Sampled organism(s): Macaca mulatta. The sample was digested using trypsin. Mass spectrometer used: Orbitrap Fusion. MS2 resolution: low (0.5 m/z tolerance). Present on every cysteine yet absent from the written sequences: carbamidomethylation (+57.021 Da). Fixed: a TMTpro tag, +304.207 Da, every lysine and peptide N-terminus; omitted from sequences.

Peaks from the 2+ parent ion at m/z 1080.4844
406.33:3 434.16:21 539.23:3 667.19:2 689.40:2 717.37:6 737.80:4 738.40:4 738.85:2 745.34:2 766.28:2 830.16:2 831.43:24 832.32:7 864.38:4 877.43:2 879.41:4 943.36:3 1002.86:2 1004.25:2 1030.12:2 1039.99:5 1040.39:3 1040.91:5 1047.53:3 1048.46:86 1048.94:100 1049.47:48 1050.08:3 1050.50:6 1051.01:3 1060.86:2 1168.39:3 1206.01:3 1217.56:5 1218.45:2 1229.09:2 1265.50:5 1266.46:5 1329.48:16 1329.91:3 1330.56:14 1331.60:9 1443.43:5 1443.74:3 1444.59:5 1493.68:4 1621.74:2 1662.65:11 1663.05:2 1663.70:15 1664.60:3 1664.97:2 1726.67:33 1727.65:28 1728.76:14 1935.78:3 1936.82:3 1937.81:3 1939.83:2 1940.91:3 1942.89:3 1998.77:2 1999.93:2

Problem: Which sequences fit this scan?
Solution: EPWNPCELYQGM(+15.99)CR, 0.99

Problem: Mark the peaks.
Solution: y4 539.23; y5 +Q 667.19; y6 +Y 830.16; y7 +L 943.36; y10 +PCE 1329.48; y11 +N 1443.43; y13 +PW 1726.67; b1 +E 434.16; b3 +PW 717.37; b4 +N 831.43; b7 +PCE 1217.56; b9 +LY 1493.68; b10 +Q 1621.74; a1 406.33; a3 689.40; b4 isotope 832.32; b7 isotope 1218.45; y13 isotope 1727.65

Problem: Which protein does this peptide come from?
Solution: Beta-defensin (DEFB116, F7CK84), residues 35 to 48.